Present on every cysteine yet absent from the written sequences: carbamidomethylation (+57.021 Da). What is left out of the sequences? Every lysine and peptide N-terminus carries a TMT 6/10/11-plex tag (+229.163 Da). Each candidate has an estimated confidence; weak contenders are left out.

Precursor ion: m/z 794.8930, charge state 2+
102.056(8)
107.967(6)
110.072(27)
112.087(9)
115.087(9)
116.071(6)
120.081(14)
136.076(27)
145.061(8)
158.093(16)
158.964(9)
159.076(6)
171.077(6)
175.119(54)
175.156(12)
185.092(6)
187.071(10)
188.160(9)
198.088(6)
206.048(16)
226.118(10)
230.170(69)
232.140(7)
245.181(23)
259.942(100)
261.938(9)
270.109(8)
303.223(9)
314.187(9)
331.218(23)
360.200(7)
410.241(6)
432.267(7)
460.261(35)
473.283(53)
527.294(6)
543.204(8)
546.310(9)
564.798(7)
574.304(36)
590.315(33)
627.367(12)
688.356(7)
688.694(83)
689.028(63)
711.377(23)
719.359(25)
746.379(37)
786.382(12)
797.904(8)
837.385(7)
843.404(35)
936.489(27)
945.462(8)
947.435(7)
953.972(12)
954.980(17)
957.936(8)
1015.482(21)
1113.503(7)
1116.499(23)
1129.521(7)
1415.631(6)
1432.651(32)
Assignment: TENPGDASDLQGR (prob. 99%)
Modified residues: only the fixed ones
Precursor error: +1.4 ppm
Share of listed intensity explained: 40%
Bond coverage: 8 of 12
From protein: Periplakin (Ppl, Q9R269)
Residues the ladder does not order: P4-D6, A7-D9
Peaks accounted for:
mz,ion
102.056,immonium E
112.087,immonium R-NH3
158.093,y(1)-NH3
175.119,y(1)
230.170,tag ion
232.140,y(2)
270.109,internal PGD
303.223,a(1)
331.218,b(1)
360.200,y(3)
432.267,a(2)
460.261,b(2)
473.283,y(4)
543.204,internal PGDASD
546.310,a(3)
574.304,b(3)
746.379,y(7)
786.382,prec-NH3 2+
843.404,b(6)
1015.482,y(10)
1116.499,b(9)
1129.521,y(11)

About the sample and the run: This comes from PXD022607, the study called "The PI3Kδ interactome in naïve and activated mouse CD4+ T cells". The sample under study is from Mus musculus. Recorded for this sample: material: CD4+ T cell blasts; extract: streptavidin affinity purification; mixed: p110δ-AviTag vs control pull-down, unstimulated vs TCR-stimulated. Digestion was done with trypsin. For these measurements the instrument was Q Exactive Plus and fragmentation was done by HCD.